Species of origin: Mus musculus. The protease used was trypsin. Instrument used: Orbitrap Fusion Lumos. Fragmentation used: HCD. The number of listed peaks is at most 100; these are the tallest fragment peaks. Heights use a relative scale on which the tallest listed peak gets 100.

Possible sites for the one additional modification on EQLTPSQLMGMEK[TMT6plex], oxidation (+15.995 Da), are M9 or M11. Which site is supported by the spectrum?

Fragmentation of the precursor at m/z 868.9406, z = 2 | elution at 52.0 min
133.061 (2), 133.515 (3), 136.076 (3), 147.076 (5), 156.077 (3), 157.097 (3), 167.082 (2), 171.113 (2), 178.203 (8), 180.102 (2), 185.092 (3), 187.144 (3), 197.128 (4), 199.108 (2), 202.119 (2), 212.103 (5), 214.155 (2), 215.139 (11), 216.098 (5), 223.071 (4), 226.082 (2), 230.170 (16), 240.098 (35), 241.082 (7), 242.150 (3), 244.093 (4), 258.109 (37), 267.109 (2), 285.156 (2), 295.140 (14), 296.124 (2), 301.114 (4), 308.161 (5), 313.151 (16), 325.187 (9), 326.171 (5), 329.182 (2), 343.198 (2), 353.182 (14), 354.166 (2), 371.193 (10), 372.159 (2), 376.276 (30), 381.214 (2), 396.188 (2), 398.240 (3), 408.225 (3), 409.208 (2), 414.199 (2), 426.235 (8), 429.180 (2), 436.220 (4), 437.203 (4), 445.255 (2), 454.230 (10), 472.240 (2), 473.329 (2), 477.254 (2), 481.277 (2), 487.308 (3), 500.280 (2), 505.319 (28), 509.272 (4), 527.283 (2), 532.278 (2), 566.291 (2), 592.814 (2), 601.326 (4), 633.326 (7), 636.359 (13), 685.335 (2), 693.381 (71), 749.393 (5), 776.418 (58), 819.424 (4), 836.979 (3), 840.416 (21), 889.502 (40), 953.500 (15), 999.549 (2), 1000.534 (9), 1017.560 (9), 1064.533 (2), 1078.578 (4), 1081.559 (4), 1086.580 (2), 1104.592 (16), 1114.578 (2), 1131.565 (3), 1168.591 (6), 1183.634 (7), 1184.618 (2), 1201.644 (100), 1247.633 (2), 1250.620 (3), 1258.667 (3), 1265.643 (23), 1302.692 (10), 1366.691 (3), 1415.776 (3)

M9 bears the modification, and the peptide is EQLTPSQLM[Oxidation]GMEK[TMT6plex]. y_3 at 636.359 and y_4 at 693.381 will fit M9 but will not fit M11.

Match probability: 0.99
Marked peaks: 1201.64 is y_9-CH4SO | 693.38 is y_4 | 776.42 is y_5-CH4SO | 889.50 is y_6-CH4SO | 258.11 is b_2 | 240.10 is b_2-H2O | 376.28 is y_1 | 505.32 is y_2 | 1265.64 is y_9 | 840.42 is y_5 | 1104.59 is y_8-CH4SO | 230.17 is whole tag | 313.15 is int. PSQ | 953.50 is y_6 | 295.14 is int. PSQ-H2O | 353.18 is b_3-H2O | 636.36 is y_3 | 215.14 is int. LT | 454.23 is b_4-H2O | 1302.69 is y_10-CH4SO | 371.19 is b_3 | 1017.56 is y_7-CH4SO | 426.24 is int. PSQL | 633.33 is y_9++ | 241.08 is b_2-NH3 | 1168.59 is y_8 | 216.10 is int. SQ | 197.13 is int. LT-H2O | 601.33 is y_9-CH4SO++ | 1081.56 is y_7 | 187.14 is int. LT-CO | 185.09 is int. PS | 1415.78 is y_11-CH4SO | 242.15 is int. QL | 1366.69 is y_10 | 157.10 is int. PS-CO | 487.31 is y_2-H2O | 199.11 is int. TP | 414.20 is int. TPSQ | 1064.53 is y_7-NH3 | 329.18 is int. SQL | 1247.63 is y_9-H2O | 532.28 is y_7-H2O++ | 214.16 is int. QL-CO | 354.17 is b_3-NH3 | 472.24 is b_4 | 445.26 is y_6-CH4SO++ | 343.20 is a_3 | 167.08 is int. PS-H2O | 171.11 is int. TP-CO | 477.25 is y_6++